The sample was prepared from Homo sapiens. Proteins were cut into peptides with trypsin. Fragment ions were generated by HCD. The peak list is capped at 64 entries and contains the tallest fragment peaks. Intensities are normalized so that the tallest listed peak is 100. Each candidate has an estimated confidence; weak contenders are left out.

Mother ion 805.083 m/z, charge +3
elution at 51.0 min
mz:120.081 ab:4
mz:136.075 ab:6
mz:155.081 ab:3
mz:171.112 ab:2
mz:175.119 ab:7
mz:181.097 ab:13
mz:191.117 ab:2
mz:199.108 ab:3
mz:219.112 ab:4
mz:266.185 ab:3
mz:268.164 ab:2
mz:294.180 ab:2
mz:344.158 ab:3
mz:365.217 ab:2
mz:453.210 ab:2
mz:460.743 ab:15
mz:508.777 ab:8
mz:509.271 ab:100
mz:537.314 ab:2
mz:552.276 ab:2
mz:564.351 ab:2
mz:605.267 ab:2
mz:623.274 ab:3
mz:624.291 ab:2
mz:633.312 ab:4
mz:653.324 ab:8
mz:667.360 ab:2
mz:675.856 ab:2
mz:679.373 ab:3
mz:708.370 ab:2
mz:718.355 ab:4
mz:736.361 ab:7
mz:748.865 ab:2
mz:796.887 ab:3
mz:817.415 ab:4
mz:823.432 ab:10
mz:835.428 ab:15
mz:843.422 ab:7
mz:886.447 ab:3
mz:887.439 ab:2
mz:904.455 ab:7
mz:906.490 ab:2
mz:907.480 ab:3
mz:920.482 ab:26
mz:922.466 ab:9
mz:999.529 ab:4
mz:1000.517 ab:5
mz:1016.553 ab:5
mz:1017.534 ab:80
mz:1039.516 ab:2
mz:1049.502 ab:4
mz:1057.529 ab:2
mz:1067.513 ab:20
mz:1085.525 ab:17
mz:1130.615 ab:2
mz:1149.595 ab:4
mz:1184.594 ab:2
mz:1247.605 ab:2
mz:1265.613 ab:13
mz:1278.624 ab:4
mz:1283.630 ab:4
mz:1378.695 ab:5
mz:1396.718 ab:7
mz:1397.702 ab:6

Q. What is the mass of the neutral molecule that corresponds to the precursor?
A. Evaluating 3 × (m/z − 1.00728) gives 2412.227 Da.

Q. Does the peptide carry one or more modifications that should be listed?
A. Yes (deamidation on N21).

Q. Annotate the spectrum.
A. y9++ at 509.27; y9+ at 1017.53; y8+ at 920.48; b10-H2O+ at 1067.51; b10+ at 1085.53; y8++ at 460.74; b8+ at 835.43; b12-H2O+ at 1265.61; int PT-H2O at 181.10; y7+ at 823.43; b9+ at 922.47; y5+ at 653.32; b7+ at 736.36; y1+ at 175.12; b9-H2O+ at 904.46; b13+ at 1396.72; Y immonium at 136.08; b13-H2O+ at 1378.70; y9-NH3+ at 1000.52; b8-H2O+ at 817.42; b12+ at 1283.63; b12-H2O++ at 633.31; y9-H2O+ at 999.53; b7-H2O+ at 718.36; int PT at 199.11; b6+ at 623.27; int PG at 155.08; a7+ at 708.37; int GI at 171.11; int IPPG at 365.22; int PGI at 268.16; a10+ at 1057.53; y4+ at 552.28; y3+ at 453.21; y10+ at 1130.62; b6-H2O+ at 605.27

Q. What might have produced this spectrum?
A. EAGIDHLVSYPTIPPGITVYN(deam)R
Confidence: firm, 99%

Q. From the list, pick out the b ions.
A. b6, b7, b8, b9, b10, b12 and b13.

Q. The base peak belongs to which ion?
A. Peak m/z 509.271 -> y9++: the last 9 residues (PPGITVYNR), charge 2+.